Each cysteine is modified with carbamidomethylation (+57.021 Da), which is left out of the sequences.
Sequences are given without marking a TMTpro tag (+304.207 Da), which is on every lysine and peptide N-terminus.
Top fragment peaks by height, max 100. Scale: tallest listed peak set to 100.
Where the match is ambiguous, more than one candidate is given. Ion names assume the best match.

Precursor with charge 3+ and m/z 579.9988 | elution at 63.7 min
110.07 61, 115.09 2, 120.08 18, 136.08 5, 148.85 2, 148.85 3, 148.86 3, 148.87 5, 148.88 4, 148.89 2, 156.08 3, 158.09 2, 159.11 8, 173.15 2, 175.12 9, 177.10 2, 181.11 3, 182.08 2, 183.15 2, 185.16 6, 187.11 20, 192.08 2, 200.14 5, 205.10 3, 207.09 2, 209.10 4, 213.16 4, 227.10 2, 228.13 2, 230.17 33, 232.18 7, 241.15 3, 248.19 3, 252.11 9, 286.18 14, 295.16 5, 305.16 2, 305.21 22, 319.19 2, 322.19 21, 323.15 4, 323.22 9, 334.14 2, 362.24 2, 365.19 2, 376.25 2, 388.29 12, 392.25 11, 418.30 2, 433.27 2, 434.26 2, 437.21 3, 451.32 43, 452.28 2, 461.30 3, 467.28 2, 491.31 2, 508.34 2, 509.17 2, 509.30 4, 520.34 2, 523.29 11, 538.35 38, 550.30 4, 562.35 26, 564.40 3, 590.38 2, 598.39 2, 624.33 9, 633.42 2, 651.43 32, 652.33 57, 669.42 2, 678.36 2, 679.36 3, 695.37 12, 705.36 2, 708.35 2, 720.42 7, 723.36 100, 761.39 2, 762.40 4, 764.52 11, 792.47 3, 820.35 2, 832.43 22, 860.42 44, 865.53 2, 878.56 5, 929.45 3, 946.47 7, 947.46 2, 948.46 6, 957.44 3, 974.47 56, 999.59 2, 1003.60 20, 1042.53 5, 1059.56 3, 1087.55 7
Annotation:
  451.32 y1 +K
  538.35 y2 +S
  651.43 y3 +L
  764.52 y4 +I
  878.56 y5 +N
  392.25 b1 +S
  523.29 b2 +M
  652.33 b3 +E
  723.36 b4 +A
  860.42 b5 +H
  974.47 b6 +N
  1087.55 b7 +I
  520.34 y2-H2O
  633.42 y3-H2O
  705.36 b4-H2O
  957.44 b6-NH3
  624.33 a3
  695.37 a4
  832.43 a5
  946.47 a6
  1059.56 a7
  181.11 internal AH-CO
  200.14 internal NI-CO
  209.10 internal AH
  228.13 internal NI
  252.11 internal HN
  323.15 internal AHN
  365.19 internal HNI
  110.07 immonium H
  305.21 whole tag
Interpretation: SMEAHNILSK
Confidence: confident
Elemental formula: C63[13C]14H130N16[15N]4O22S
Calculated monoisotopic mass: 1736.9740 Da
Organism: Mus musculus
Measured neutral mass: 1736.975 Da
Order not fixed by the main ion series: none

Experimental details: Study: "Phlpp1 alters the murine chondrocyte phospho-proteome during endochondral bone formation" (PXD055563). This sample is of Mus musculus origin. The sample: material: chondrocytes; extract: total protein (unenriched); fraction: 09. Digestion enzyme: trypsin. Acquired on Orbitrap Fusion Lumos.